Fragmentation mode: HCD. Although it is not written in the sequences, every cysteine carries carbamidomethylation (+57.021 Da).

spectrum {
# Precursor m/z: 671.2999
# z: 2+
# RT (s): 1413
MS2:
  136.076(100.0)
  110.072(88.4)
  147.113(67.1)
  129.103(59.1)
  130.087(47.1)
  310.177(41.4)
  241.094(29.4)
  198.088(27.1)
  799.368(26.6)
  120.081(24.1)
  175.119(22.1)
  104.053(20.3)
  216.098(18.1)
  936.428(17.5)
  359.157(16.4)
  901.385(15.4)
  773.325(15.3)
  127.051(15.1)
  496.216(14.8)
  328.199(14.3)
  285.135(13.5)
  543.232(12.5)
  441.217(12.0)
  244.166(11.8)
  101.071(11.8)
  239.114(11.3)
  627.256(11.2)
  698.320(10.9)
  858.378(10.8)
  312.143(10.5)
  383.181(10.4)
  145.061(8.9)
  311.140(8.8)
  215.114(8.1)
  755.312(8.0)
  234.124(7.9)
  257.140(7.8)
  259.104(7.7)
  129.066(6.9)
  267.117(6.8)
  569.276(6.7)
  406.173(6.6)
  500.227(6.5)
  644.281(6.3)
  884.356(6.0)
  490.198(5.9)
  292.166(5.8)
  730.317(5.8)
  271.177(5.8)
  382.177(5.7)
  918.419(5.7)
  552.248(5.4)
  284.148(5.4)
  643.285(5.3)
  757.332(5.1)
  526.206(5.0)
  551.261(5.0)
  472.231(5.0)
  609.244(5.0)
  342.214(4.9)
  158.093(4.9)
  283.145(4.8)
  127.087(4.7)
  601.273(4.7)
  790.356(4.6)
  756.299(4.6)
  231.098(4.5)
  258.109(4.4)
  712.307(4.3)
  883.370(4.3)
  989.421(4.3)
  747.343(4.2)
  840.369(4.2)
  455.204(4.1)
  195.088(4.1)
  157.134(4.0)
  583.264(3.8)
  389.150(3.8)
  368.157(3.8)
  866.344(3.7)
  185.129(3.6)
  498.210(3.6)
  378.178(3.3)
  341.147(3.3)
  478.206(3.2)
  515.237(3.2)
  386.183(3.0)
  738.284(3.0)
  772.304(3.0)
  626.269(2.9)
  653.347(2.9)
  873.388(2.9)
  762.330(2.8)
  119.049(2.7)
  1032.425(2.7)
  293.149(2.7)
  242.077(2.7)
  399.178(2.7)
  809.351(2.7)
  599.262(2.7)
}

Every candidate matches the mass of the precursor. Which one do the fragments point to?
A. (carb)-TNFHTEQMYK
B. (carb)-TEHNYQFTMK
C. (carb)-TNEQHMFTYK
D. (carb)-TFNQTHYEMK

Choose A, (carb)-TNFHTEQMYK. Matched b and y ion counts: 15 for A, 3 for B, 6 for C and 5 for D.

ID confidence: 0.99
Peak identities:
* 101.071 = imm(Q)
* 104.053 = imm(M)
* 110.072 = imm(H)
* 120.081 = imm(F)
* 129.103 = y1-H2O
* 130.087 = y1-NH3
* 136.076 = imm(Y)
* 145.061 = b1
* 147.113 = y1
* 231.098 = TE internal
* 239.114 = HT internal
* 241.094 = b2-H2O
* 242.077 = b2-NH3
* 257.140 = FH-CO internal
* 258.109 = EQ internal
* 259.104 = b2
* 285.135 = FH internal
* 292.166 = y2-H2O
* 293.149 = y2-NH3
* 310.177 = y2
* 341.147 = y5-NH3(2+)
* 359.157 = TEQ internal
* 368.157 = HTE internal
* 378.178 = a3
* 386.183 = FHT internal
* 389.150 = b3-NH3
* 399.178 = NFH internal
* 406.173 = b3
* 441.217 = y3
* 490.198 = TEQM internal
* 496.216 = HTEQ internal
* 500.227 = NFHT internal
* 515.237 = a4
* 526.206 = b4-NH3
* 543.232 = b4
* 552.248 = y4-NH3
* 569.276 = y4
* 626.269 = b5-H2O
* 627.256 = b5-NH3
* 644.281 = b5
* 698.320 = y5
* 755.312 = b6-H2O
* 756.299 = b6-NH3
* 773.325 = b6
* 799.368 = y6
* 873.388 = a7
* 883.370 = b7-H2O
* 884.356 = b7-NH3
* 901.385 = b7
* 918.419 = y7-H2O
* 936.428 = y7
* 1032.425 = b8